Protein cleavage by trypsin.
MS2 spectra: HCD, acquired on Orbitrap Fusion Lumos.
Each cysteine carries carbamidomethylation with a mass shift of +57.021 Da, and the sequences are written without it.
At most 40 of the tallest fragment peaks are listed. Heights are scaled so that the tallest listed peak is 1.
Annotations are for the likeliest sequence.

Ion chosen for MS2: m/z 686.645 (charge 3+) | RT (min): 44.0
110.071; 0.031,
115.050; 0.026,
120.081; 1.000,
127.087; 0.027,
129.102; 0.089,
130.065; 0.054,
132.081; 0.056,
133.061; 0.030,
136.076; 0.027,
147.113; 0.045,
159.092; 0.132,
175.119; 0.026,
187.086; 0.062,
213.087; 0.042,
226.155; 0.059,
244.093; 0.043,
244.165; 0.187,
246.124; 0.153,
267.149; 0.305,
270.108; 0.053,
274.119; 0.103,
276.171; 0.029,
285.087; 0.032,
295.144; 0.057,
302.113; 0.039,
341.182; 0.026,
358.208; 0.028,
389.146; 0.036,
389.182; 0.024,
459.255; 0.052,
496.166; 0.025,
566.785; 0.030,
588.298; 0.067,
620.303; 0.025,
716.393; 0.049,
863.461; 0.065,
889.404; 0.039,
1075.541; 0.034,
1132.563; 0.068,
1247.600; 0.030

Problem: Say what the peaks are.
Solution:
ion	m/z
imm F	120.081
y1-H2O+	129.102
y1+	147.113
imm W	159.092
internal PD	213.087
y2-H2O+	226.155
internal DQ	244.093
y2+	244.165
internal SW-CO	246.124
a2+	267.149
internal DGP	270.108
internal SW	274.119
internal FK	276.171
b2+	295.144
internal WD	302.113
y3-NH3+	341.182
y3+	358.208
internal SWD	389.146
y4+	459.255
y10++	566.785
y5+	588.298
y6+	716.393
y7+	863.461
y9+	1075.541
y10+	1132.563
y11+	1247.600

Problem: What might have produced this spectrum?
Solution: FFSWDQDGPDFKETNPK
Confidence: confident

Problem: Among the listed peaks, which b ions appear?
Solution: b2.